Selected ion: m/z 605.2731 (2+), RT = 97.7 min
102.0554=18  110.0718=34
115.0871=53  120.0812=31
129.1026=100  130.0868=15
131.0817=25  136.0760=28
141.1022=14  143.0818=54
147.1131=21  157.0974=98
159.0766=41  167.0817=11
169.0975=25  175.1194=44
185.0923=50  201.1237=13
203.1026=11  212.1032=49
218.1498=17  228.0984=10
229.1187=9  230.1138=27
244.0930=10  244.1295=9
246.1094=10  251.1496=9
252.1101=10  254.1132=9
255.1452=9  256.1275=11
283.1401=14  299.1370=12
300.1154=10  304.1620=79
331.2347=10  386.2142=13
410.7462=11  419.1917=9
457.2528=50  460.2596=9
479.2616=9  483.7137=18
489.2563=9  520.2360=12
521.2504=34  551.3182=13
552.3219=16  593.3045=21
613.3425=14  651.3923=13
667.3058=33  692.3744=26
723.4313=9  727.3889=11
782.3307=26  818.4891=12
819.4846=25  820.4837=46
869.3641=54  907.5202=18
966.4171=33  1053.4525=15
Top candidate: GVSPSDFTDER
Reliability: 99%
Close rivals: none in contention
Modifications: none; Molecular formula: C50H76N14O21; Error: +0.6 ppm; Source protein: Protein tex (tex, A0ABR4RHD6); Protein positions: 627-637; Organism: Bordetella bronchiseptica; Precursor neutral mass: 1208.532 Da; Order taken from the database: G1-V2
Fragment matches: immonium E at 102.0554, immonium F at 120.0812, a2 at 129.1026, b2 at 157.0974, y1 at 175.1194, b3 at 244.1295, y2 at 304.1620, y3 at 419.1917, y8++ at 483.7137, y4 at 520.2360, y5 at 667.3058, y6 at 782.3307, y7 at 869.3641, y8 at 966.4171, y9 at 1053.4525

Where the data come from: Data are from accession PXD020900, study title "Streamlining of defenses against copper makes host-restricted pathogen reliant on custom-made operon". The sample analysed here came from Bordetella bronchiseptica. Sample conditions: material: cells; medium: Stainer-Scholte medium. Enzyme: trypsin. The mass spectrometer used for acquisition was Q Exactive.